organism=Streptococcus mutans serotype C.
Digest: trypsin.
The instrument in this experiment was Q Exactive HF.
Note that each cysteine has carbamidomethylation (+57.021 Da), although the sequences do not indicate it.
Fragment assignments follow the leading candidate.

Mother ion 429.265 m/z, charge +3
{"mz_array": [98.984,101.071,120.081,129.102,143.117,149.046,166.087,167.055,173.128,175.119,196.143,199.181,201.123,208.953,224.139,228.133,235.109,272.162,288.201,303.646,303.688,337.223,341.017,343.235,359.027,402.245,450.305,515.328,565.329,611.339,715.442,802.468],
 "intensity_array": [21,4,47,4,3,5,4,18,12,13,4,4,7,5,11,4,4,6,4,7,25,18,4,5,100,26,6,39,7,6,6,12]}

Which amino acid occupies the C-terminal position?
The residue is arginine (R).

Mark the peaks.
{"173.128": "a2", "175.119": "y1", "201.123": "b2", "272.162": "internal-TGL", "288.201": "y2", "402.245": "y3", "515.328": "y4", "715.442": "y6", "802.468": "y7"}

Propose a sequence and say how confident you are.
VTGLISSLLNIR (prob. 0.99)

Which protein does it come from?
DegV family protein (IGS65_005035, A0AAX1JZH6), residues 176 to 187.

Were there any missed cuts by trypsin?
No.